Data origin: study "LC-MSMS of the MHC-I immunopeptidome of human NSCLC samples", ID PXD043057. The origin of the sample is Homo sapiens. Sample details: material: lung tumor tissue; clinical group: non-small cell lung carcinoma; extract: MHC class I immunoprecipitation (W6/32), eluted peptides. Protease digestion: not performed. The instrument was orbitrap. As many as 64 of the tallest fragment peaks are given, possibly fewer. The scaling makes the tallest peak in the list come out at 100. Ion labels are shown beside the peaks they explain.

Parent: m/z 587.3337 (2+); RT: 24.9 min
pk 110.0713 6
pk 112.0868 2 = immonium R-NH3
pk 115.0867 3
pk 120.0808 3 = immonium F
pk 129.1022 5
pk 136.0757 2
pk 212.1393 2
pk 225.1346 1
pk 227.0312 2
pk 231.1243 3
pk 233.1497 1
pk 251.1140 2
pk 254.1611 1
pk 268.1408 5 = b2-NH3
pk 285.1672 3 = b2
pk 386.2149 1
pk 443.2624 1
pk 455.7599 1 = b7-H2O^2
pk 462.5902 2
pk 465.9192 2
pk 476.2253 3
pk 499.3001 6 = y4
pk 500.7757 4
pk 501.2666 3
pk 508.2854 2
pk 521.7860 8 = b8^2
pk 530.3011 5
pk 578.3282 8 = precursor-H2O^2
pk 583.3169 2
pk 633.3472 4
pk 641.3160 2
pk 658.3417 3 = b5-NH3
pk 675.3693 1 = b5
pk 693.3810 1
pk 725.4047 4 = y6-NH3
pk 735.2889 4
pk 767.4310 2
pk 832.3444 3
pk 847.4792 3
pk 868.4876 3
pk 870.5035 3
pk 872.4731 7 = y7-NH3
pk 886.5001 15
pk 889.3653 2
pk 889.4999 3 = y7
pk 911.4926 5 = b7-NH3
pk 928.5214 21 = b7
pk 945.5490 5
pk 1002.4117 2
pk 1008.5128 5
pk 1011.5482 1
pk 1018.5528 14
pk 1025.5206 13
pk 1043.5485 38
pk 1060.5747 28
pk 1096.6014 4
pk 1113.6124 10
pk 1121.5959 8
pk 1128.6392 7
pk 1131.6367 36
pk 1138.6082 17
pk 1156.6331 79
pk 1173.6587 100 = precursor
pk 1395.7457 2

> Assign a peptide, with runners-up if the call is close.
QRFSRPRNL
ID confidence: confident, 98%